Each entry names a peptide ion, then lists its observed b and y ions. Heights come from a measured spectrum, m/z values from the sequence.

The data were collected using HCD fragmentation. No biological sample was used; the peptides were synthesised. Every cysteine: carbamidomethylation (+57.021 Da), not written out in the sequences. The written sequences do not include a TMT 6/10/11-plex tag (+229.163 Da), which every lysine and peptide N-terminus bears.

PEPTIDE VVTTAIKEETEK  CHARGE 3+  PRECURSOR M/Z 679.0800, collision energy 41
329.2386, 999 = b(1)
376.2757, 460 = y(1)
428.3070, 500 = b(2)
505.3183, 180 = y(2)
529.3547, 260 = b(3)
586.3943, 170 = b(7)(2+)
606.3660, 320 = y(3)
611.3582, 140 = y(6)(2+)
630.4024, 270 = b(4)
650.9156, 90 = b(8)(2+)
667.9002, 120 = y(7)(2+)
701.4395, 500 = b(5)
703.4188, 110 = y(8)(2+)
715.4370, 110 = b(9)(2+)
735.4086, 270 = y(4)
753.9426, 120 = y(9)(2+)
765.9608, 40 = b(10)(2+)
804.4664, 200 = y(10)(2+)
814.5236, 220 = b(6)
830.4821, 90 = b(11)(2+)
854.0007, 260 = y(11)(2+)
864.4512, 340 = y(5)
1221.7091, 120 = y(6)
1334.7932, 50 = y(7)
1405.8303, 30 = y(8)
1506.8779, 30 = y(9)
1607.9257, 30 = y(10)
1706.9940, 20 = y(11)

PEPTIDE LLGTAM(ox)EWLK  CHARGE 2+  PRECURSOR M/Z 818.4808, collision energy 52
343.2543, 999 = b(1)
376.2757, 410 = y(1)
456.3383, 260 = b(2)
489.3598, 160 = y(2)
513.3598, 220 = b(3)
614.4075, 180 = b(4)
675.4391, 40 = y(3)
685.4446, 110 = b(5)
804.4817, 20 = y(4)

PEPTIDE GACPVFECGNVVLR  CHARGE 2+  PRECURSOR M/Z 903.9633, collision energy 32
175.1190, 789 = y(1)
287.1917, 240 = b(1)
288.2030, 150 = y(2)
358.2288, 490 = b(2)
387.2714, 50 = y(3)
486.3398, 70 = y(4)
518.2595, 999 = b(3)
657.4042, 80 = y(6)
714.3806, 619 = b(5)
817.4349, 609 = y(7)
861.4490, 330 = b(6)
946.4775, 270 = y(8)
990.4916, 460 = b(7)
1093.5459, 410 = y(9)
1192.6143, 190 = y(10)
1289.6671, 979 = y(11)
1321.5867, 230 = b(10)
1420.6550, 180 = b(11)
1449.6978, 410 = y(12)
1519.7235, 120 = b(12)
1520.7349, 190 = y(13)
1632.8075, 280 = b(13)

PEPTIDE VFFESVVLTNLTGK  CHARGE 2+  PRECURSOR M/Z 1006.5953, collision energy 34
329.2386, 999 = b(1)
376.2757, 240 = y(1)
433.2972, 519 = y(2)
476.3070, 529 = b(2)
534.3448, 420 = y(3)
623.3754, 250 = b(3)
647.4290, 180 = y(4)
752.4180, 360 = b(4)
761.4719, 220 = y(5)
839.4501, 310 = b(5)
862.5195, 330 = y(6)
938.5185, 330 = b(6)
975.6036, 360 = y(7)
1037.5869, 360 = b(7)
1074.6720, 250 = y(8)
1150.6710, 150 = b(8)
1173.7405, 70 = y(9)
1251.7186, 50 = b(9)
1260.7725, 140 = y(10)
1365.7616, 30 = b(10)
1389.8151, 80 = y(11)
1478.8456, 30 = b(11)
1536.8834, 60 = y(12)
1579.8933, 10 = b(12)
1683.9519, 50 = y(13)

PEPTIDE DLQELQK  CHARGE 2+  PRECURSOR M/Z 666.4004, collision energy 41
345.1971, 999 = b(1)
376.2757, 440 = y(1)
458.2812, 370 = b(2)
504.3343, 320 = y(2)
586.3398, 500 = b(3)
617.4184, 280 = y(3)
715.3824, 769 = b(4)
746.4610, 170 = y(4)
828.4664, 280 = b(5)
874.5195, 100 = y(5)
956.5250, 130 = b(6)
987.6036, 120 = y(6)